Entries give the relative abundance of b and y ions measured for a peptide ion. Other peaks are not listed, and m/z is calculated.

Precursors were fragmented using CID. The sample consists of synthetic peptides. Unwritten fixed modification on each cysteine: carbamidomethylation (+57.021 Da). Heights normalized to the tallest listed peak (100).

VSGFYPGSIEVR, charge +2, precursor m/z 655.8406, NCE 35
1) (274.187,3) (y(2))
2) (379.214,3) (y(7) 2+)
3) (391.198,4) (b(4))
4) (403.230,3) (y(3))
5) (460.745,7) (y(8) 2+)
6) (516.314,2) (y(4))
7) (554.261,27) (b(5))
8) (562.790,3) (y(10) 2+)
9) (603.346,2) (y(5))
10) (606.306,5) (y(11) 2+)
11) (660.367,1) (y(6))
12) (757.420,100) (y(7))
13) (908.451,2) (b(9))
14) (920.484,29) (y(8))
15) (1037.494,2) (b(10))
16) (1067.552,2) (y(9))
17) (1124.573,5) (y(10))

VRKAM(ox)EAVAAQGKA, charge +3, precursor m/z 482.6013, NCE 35
1) (218.150,6) (y(2))
2) (228.158,1) (b(4) 2+)
3) (237.637,1) (y(5) 2+)
4) (256.177,8) (b(2))
5) (273.156,2) (y(6) 2+)
6) (275.171,14) (y(3))
7) (301.676,4) (b(5) 2+)
8) (322.690,4) (y(7) 2+)
9) (358.208,3) (y(8) 2+)
10) (366.197,8) (b(6) 2+)
11) (384.272,10) (b(3))
12) (401.716,66) (b(7) 2+)
13) (403.230,13) (y(4))
14) (422.730,4) (y(9) 2+)
15) (451.250,62) (b(8) 2+)
16) (455.309,65) (b(4))
17) (474.267,40) (y(5))
18) (486.768,11) (b(9) 2+)
19) (496.247,3) (y(10) 2+)
20) (522.287,42) (b(10) 2+)
21) (531.766,5) (y(11) 2+)
22) (545.304,100) (y(6))
23) (586.316,80) (b(11) 2+)
24) (595.814,4) (y(12) 2+)
25) (602.344,25) (b(5))
26) (614.827,60) (b(12) 2+)
27) (644.373,66) (y(7))
28) (673.864,5) (y(13) 2+)
29) (678.874,10) (b(13) 2+)
30) (715.410,12) (y(8))
31) (731.387,7) (b(6))
32) (802.424,12) (b(7))
33) (844.452,4) (y(9))
34) (901.492,7) (b(8))
35) (972.530,2) (b(9))
36) (1043.567,2) (b(10))

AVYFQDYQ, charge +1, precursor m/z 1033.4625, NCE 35
1) (310.140,2) (y(2))
2) (334.176,5) (b(3))
3) (425.167,2) (y(3))
4) (481.245,7) (b(4))
5) (553.225,16) (y(4))
6) (609.303,16) (b(5))
7) (700.294,35) (y(5))
8) (724.330,37) (b(6))
9) (863.357,41) (y(6))
10) (887.393,100) (b(7))

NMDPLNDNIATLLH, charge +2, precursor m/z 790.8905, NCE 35
1) (246.091,9) (b(2))
2) (269.161,3) (y(2))
3) (361.118,14) (b(3))
4) (382.245,6) (y(3))
5) (458.170,2) (b(4))
6) (483.293,13) (y(4))
7) (554.330,21) (y(5))
8) (562.309,3) (y(10) 2+)
9) (571.254,5) (b(5))
10) (610.835,83) (y(11) 2+)
11) (667.414,10) (y(6))
12) (668.349,49) (y(12) 2+)
13) (685.297,19) (b(6))
14) (733.869,12) (y(13) 2+)
15) (781.457,19) (y(7))
16) (800.324,1) (b(7))
17) (896.484,15) (y(8))
18) (914.367,3) (b(8))
19) (1010.527,25) (y(9))
20) (1027.451,12) (b(9))
21) (1098.488,6) (b(10))
22) (1123.611,4) (y(10))
23) (1199.536,4) (b(11))
24) (1220.663,100) (y(11))
25) (1312.620,2) (b(12))
26) (1335.690,26) (y(12))
27) (1425.704,4) (b(13))

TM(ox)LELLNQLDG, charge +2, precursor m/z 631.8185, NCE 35
1) (191.066,2) (y(2))
2) (249.090,2) (b(2))
3) (304.150,5) (y(3))
4) (362.174,3) (b(3))
5) (432.209,7) (y(4))
6) (491.217,15) (b(4))
7) (546.252,80) (y(5))
8) (604.301,29) (b(5))
9) (659.336,18) (y(6))
10) (717.385,100) (b(6))
11) (772.420,13) (y(7))
12) (831.428,10) (b(7))
13) (901.463,3) (y(8))
14) (959.487,17) (b(8))
15) (1072.571,13) (b(9))

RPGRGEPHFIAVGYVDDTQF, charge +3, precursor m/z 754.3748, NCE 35
1) (254.161,7) (b(2))
2) (294.145,4) (y(2))
3) (327.178,11) (b(6) 2+)
4) (395.193,4) (y(3))
5) (517.768,15) (b(9) 2+)
6) (574.310,33) (b(10) 2+)
7) (609.828,33) (b(11) 2+)
8) (625.246,4) (y(5))
9) (653.348,4) (b(6))
10) (659.362,93) (b(12) 2+)
11) (724.315,9) (y(6))
12) (769.405,50) (b(14) 2+)
13) (804.888,4) (y(14) 2+)
14) (818.939,72) (b(15) 2+)
15) (876.452,54) (b(16) 2+)
16) (887.378,2) (y(7))
17) (933.966,93) (b(17) 2+)
18) (944.400,15) (y(8))
19) (975.971,59) (y(17) 2+)
20) (984.490,69) (b(18) 2+)
21) (1004.482,26) (y(18) 2+)
22) (1043.468,6) (y(9))
23) (1048.519,100) (b(19) 2+)
24) (1114.505,9) (y(10))
25) (1227.589,4) (y(11))